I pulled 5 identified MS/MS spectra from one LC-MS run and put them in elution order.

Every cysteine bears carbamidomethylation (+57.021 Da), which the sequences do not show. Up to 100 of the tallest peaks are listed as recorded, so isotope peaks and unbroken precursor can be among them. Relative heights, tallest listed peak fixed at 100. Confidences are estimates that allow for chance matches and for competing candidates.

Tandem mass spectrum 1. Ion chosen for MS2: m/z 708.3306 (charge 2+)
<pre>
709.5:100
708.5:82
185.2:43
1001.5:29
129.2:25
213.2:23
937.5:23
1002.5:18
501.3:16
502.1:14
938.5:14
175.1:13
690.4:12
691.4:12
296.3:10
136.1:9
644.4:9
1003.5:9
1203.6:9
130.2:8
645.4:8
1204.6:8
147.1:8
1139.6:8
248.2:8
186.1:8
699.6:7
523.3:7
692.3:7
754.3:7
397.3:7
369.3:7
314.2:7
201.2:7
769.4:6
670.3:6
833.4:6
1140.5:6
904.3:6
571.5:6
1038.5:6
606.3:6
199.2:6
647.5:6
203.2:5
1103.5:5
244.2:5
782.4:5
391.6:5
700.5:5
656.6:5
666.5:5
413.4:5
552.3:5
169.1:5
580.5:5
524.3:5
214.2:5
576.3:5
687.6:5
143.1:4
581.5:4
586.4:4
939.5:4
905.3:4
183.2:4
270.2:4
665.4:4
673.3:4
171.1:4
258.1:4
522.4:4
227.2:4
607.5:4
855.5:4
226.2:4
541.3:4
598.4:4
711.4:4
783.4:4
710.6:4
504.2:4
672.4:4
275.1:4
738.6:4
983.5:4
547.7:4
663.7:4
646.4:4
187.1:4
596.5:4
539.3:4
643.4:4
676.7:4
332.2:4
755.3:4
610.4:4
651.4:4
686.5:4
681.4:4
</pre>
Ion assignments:
y1 +K 147.1
y2 +T 248.2
y4 +CD 523.3
y5 +M[+15.9949] 670.3
y6 +Y 833.4
y7 +A 904.3
y8 +P 1001.5
y8++ 501.3
y10 +TT 1203.6
b2 +IV 213.2
b3 +T 314.2
y1-H2O 129.2
b3-H2O 296.3
b4-H2O 397.3
a2 185.2
precursor-H2O++ 699.6
immonium Y 136.1
y7 isotope 905.3
y8 isotope 1002.5
Call: IVTTPAYM[+15.9949]CDTK - high, 99%

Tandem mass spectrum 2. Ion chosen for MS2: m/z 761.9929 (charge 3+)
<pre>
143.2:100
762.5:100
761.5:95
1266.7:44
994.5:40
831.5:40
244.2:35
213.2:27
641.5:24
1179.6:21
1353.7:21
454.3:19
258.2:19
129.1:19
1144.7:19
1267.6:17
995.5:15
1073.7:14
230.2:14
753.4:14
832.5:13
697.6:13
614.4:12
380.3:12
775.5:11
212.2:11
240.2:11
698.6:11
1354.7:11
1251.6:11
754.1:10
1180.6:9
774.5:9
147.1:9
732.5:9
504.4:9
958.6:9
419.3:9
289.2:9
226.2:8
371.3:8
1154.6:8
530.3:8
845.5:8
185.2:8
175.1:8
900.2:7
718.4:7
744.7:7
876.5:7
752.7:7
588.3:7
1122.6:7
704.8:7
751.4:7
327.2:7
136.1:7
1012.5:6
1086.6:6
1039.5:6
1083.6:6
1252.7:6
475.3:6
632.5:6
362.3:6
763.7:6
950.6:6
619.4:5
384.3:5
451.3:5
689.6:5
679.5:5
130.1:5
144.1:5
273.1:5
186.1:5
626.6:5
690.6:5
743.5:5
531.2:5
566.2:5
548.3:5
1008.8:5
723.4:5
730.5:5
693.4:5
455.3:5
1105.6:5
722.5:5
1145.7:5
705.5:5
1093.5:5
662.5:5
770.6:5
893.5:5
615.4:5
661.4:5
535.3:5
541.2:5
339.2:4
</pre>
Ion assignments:
y1 +K 147.1
y6 718.4
y7 +G 775.5
y8 +T 876.5
y9 +Y 1039.5
y10 +D 1154.6
y11 +P 1251.6
y11++ 626.6
y13++ +CK 770.6
y15++ +CV 900.2
y16++ +T 950.6
y1-H2O 129.1
y4-H2O 475.3
b11-H2O++ 614.4
immonium Y 136.1
y11 isotope 1252.7
Call: DGPDTCVCKPDYTGPQCSVK - fairly high, 90%

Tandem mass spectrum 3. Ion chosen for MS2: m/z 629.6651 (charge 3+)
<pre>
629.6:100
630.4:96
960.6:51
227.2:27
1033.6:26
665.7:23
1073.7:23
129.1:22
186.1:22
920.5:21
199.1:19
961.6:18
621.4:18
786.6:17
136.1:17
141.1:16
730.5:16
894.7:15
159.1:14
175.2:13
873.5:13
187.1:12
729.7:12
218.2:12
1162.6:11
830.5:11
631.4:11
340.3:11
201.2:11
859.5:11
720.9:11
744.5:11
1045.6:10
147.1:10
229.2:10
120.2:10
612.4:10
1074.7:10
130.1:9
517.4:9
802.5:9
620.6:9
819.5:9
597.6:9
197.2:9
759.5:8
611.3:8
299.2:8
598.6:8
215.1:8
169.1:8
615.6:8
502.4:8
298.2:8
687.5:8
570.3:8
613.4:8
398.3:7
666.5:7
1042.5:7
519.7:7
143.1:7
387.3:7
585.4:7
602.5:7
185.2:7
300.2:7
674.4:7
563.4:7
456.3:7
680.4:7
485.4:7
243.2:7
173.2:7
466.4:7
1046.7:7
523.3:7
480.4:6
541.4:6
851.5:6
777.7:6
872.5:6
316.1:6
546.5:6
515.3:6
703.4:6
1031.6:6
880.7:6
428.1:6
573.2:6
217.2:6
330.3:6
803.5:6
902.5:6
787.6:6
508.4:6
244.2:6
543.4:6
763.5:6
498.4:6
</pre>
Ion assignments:
y1 +R 175.2
y3 +VL 387.3
y4 +D 502.4
y6 +KE 759.5
y7 +A 830.5
y9 +SQ 1045.6
y9++ 523.3
y12++ +GNL 665.7
y14++ +LE 786.6
y16++ +SE 894.7
b3 +VSE 316.1
b2-H2O 169.1
b3-H2O 298.2
a2 159.1
y9 isotope 1046.7
Call: VSELEGNLSQAKEDVLR - high, 99%

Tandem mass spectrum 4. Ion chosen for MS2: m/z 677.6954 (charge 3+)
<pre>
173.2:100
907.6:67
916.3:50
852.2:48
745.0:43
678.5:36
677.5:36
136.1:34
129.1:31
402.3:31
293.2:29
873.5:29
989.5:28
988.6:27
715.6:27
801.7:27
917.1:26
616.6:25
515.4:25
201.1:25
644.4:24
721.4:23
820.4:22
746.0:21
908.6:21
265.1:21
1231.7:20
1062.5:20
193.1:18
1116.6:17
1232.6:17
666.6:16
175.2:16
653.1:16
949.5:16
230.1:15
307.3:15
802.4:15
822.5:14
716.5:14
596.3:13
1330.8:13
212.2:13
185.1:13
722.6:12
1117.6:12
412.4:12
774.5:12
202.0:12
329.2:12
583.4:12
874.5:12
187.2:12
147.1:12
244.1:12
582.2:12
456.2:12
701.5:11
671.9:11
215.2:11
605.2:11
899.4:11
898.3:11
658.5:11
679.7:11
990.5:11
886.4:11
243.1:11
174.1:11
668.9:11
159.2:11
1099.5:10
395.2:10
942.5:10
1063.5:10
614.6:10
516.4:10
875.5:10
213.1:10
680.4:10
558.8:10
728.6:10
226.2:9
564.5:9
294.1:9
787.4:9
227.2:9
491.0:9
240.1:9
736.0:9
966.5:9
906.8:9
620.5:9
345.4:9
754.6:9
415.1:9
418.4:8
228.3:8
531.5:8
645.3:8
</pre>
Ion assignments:
y1 +R 175.2
y3 +GL 345.4
y4 +G 402.3
y5 +L 515.4
y6 +E 644.4
y7 +A 715.6
y9 +SA 873.5
y10 +D 988.6
y11 +K 1116.6
y11++ 558.8
y12 +D 1231.7
y12++ 616.6
y13 +V 1330.8
y15++ +SA 745.0
y16++ +I 801.7
y17++ +T 852.2
y18++ +Q 916.3
b2 +TV 201.1
b3 +Q 329.2
a2 173.2
b7 or y14++ 701.5
precursor-H2O+++ 671.9
y5 isotope 516.4
y6 isotope 645.3
y7 isotope 716.5
y9 isotope 874.5
y11 isotope 1117.6
y12 isotope 1232.6
Call: TVQTISAVDKDSAAELGGLR - high, 99%

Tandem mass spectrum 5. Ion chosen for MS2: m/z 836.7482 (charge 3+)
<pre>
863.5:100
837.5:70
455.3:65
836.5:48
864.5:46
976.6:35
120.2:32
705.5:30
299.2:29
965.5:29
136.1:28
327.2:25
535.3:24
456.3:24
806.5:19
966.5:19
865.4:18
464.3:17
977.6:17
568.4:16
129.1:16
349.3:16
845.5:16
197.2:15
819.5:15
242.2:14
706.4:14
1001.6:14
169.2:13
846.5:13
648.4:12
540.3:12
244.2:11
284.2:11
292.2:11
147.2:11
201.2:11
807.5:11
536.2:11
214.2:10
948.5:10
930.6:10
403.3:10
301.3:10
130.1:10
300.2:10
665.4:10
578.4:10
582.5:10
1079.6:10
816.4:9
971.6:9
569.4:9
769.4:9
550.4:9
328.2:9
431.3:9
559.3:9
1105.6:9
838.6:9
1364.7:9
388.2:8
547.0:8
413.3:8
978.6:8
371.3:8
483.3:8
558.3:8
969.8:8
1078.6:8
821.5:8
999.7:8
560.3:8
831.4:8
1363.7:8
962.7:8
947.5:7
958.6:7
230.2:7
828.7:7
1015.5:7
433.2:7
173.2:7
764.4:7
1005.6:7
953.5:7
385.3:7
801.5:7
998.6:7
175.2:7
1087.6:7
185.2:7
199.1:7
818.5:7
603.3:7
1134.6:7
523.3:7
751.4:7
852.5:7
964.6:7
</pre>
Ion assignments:
y1 +K 147.2
y3 +TT 349.3
y3++ 175.2
y4 +D 464.3
y5 +A 535.3
y6 +L 648.4
y7 +G 705.5
y8 +T 806.5
y9 +G 863.5
y10 +I 976.6
y11 +E 1105.6
y14 +SGN 1363.7
b2 +YY 327.2
b3 +Q 455.3
b4 +I 568.4
b5 +P 665.4
b6 +V 764.4
b8 +SF 998.6
y2-H2O 230.2
y9-H2O 845.5
y10-H2O 958.6
b4-H2O 550.4
a2 299.2
a4 540.3
immonium F 120.2
immonium Y 136.1
b3 isotope 456.3
y5 isotope 536.2
y7 isotope 706.4
y8 isotope 807.5
y9 isotope 864.5
y10 isotope 977.6
Call: YYQIPVSFFSGNEIGTGLADTTK - high, 99%

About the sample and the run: The sample is from Exaiptasia diaphana. Sample conditions: material: host tissue fraction (symbionts removed). Proteins were subjected to digestion with trypsin. MS2 spectra: HCD, acquired on Orbitrap Fusion Lumos. Fragment tolerance: 0.5 m/z.